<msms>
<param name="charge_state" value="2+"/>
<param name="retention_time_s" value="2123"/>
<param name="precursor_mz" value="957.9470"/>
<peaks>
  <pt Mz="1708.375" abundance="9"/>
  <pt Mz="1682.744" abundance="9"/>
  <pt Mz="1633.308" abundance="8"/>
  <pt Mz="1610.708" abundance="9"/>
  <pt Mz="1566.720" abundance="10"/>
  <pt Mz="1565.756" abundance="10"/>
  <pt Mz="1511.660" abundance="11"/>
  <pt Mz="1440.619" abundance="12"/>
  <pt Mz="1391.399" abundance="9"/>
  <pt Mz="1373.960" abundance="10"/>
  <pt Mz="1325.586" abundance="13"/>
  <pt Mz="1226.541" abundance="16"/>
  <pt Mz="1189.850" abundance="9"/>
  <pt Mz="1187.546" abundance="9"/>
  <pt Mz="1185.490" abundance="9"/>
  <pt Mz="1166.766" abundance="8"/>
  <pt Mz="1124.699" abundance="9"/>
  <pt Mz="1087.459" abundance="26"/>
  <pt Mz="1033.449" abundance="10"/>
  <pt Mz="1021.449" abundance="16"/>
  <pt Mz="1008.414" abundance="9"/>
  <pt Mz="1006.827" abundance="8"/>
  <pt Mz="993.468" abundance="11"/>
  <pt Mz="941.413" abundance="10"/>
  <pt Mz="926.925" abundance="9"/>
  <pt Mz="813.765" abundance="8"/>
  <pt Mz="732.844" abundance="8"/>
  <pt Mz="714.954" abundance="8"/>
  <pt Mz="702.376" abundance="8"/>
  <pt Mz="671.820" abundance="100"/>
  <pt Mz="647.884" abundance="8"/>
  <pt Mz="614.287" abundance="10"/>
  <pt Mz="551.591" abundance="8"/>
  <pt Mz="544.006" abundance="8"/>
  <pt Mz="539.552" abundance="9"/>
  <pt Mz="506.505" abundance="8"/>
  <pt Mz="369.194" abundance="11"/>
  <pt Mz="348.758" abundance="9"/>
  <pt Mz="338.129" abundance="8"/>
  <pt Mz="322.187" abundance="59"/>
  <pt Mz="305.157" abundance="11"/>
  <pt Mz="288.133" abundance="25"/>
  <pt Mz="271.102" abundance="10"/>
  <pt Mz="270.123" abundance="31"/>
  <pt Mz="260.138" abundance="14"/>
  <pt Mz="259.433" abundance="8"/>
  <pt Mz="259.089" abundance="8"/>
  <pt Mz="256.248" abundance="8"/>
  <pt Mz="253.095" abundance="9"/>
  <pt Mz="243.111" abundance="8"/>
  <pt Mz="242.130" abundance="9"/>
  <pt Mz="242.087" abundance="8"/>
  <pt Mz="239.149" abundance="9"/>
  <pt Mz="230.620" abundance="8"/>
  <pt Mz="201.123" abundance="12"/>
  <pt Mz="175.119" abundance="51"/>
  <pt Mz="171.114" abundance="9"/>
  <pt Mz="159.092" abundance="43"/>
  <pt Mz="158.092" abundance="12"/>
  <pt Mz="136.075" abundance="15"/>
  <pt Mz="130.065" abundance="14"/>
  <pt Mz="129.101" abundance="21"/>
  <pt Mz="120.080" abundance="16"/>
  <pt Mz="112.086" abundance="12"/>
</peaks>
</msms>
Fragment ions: y10^2 = 671.820, y2 = 322.187, y1 = 175.119, immonium W = 159.092, b2-H2O = 270.123, y8 = 1087.459, b2 = 288.133, immonium F = 120.080, y9-NH3 = 1226.541, immonium Y = 136.075, a2 = 260.138, y10-NH3 = 1325.586, y1-NH3 = 158.092, int. TV = 201.123, immonium R-NH3 = 112.086, y11-NH3 = 1440.619, b3-H2O = 369.194, y2-NH3 = 305.157, y12-NH3 = 1511.660, y4 = 614.287, int. VA = 171.114, b12^2 = 732.844
Assignment: WTVADVRQGC[Carbamidomethyl]QYEFR, probability 0.99
Modifications: carbamidomethylation on C10; Theoretical neutral mass: 1913.8843 Da; Precursor mass error: -2.5 ppm; Bonds covered: 7 of 14; Neutral mass: 1913.879 Da; Order taken from the database: W1-T2, V3-D5, V6-R7, Q8-Q11

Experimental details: Conditions of this sample: run type: standard. Fragmentation method: HCD. The peptides are synthetic standards.